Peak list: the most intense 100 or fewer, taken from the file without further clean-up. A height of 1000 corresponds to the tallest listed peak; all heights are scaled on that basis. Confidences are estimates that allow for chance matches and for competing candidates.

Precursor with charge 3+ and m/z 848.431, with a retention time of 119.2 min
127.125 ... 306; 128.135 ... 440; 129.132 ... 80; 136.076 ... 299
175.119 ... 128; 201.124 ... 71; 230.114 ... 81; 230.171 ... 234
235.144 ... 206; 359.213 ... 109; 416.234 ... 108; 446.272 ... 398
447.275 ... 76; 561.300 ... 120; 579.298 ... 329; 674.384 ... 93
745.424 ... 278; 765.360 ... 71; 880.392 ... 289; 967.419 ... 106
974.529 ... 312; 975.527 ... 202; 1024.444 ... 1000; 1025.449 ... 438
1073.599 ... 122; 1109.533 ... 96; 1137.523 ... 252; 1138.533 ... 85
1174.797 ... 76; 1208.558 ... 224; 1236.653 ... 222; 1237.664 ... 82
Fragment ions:
127.125: tag reporter
128.135: tag reporter
129.132: tag reporter
136.076: imm(Y)
175.119: y1
201.124: int VT
230.114: int TQ
230.171: whole tag
359.213: b1
416.234: b2
446.272: y4
447.275: y4 13C
561.300: y5
579.298: b3
674.384: y6
745.424: y7
765.360: b5
880.392: b6
967.419: b7
974.529: y9
975.527: y9 13C
1024.444: b8
1025.449: b8 13C
1073.599: y10
1109.533: a9
1137.523: b9
1138.533: b9 13C
1208.558: b10
1236.653: y11
1237.664: y11 13C
Candidate: (tmt)-EGYGEDSGLAVYVTQAIDATVR
Confidence: near certain
Mods: a TMT 6/10/11-plex tag on the N-terminus | Elemental formula: C108[13C]4H176N27[15N]O39 | Theoretical neutral mass: 2542.2754 Da | Bonds covered: 17 of 21 | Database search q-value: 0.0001 | From protein: (S)-2-hydroxy-acid oxidase (hao1, A4FVH7) | Measured neutral mass: 2542.271 Da

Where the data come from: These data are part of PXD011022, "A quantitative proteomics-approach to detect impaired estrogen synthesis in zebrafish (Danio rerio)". The sample originates from Danio rerio. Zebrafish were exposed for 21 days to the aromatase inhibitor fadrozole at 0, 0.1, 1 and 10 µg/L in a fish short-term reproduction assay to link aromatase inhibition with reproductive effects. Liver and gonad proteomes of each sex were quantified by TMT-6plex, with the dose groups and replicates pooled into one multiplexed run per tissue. Sample details: material: liver; time: 21 days exposure. The digesting enzyme was trypsin. Mass spectrometer used: Q Exactive.